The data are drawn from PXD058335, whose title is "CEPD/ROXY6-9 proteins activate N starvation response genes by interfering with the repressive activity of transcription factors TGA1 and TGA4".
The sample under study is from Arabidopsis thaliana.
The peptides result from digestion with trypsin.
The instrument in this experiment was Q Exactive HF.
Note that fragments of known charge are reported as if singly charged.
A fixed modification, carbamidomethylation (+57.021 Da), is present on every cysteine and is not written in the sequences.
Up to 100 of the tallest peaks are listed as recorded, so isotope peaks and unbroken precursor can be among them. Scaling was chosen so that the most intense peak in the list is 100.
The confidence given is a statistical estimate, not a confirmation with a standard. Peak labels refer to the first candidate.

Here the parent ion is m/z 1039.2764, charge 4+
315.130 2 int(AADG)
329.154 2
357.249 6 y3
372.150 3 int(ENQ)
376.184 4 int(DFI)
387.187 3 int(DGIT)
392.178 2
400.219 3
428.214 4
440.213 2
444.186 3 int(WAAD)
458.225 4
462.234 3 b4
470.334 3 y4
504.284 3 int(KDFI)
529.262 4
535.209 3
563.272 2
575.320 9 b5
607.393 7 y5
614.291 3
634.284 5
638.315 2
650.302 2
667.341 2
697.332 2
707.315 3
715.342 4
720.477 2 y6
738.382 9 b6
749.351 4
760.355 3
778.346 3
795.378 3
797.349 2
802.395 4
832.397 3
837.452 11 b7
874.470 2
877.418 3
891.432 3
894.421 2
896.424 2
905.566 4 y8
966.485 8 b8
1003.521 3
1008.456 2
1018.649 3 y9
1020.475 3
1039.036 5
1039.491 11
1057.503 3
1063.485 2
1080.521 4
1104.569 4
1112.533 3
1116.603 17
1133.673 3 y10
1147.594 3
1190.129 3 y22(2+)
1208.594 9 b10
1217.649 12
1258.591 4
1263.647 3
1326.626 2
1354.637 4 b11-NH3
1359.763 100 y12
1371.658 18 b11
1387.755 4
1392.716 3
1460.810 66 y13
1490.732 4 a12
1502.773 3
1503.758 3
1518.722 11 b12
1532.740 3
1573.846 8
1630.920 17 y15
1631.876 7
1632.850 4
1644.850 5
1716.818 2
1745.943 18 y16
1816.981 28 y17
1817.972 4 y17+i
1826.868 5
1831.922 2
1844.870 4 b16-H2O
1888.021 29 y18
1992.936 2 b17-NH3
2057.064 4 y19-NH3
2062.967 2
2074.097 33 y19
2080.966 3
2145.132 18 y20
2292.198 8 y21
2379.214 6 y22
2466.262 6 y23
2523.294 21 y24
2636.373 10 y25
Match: AKDFIYVENQYFLGSSFAWAADGITPEDINALHLIPK
Chance of being right: 0.99
Modified residues: none
Monoisotopic mass: 4153.0837 Da
Share of listed intensity explained: 70%
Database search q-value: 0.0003